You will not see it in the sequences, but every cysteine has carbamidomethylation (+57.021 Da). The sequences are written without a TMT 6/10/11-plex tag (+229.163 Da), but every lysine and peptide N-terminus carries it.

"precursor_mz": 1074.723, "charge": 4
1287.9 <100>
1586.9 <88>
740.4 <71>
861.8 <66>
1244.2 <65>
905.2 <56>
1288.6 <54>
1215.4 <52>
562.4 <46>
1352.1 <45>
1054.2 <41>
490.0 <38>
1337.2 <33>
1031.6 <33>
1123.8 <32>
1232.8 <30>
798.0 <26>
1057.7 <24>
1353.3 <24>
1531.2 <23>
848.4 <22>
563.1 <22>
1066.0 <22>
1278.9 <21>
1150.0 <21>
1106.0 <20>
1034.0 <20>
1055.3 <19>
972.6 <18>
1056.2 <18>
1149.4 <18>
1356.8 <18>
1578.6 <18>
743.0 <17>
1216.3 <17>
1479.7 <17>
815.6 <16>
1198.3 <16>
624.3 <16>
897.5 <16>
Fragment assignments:
* 1287.9 = y21++
* 1586.9 = b26++
* 740.4 = b11++
* 861.8 = b13++
* 1244.2 = y20++
* 905.2 = b14++
* 1215.4 = y19++ or y30+++
* 562.4 = y8++
* 1352.1 = y22++
* 1123.8 = y8
* 1232.8 = b20-H2O++
* 848.4 = b6
* 1150.0 = y28+++
* 1356.8 = b22++
* 1479.7 = b11
* 624.3 = a4
Best candidate: DLGHPVEEEDELESGDQEDEDDESEDPGKDLDHI via the M+1 peak (confidence 85%); anything else (confidence 15%)
PTMs: only the fixed ones
Chemical formula: C171[13C]8H270N42[15N]2O78
Monoisotopic mass: 4293.8723 Da
Backbone bonds with an ion: 7 of 33
From protein: General vesicular transport factor p115 (USO1, O60763)
Species: Homo sapiens

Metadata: In terms of species, the sample is from Homo sapiens. Digestion protease: trypsin. Acquired on Orbitrap Fusion Lumos with CID. Fragment tolerance: 0.5 m/z.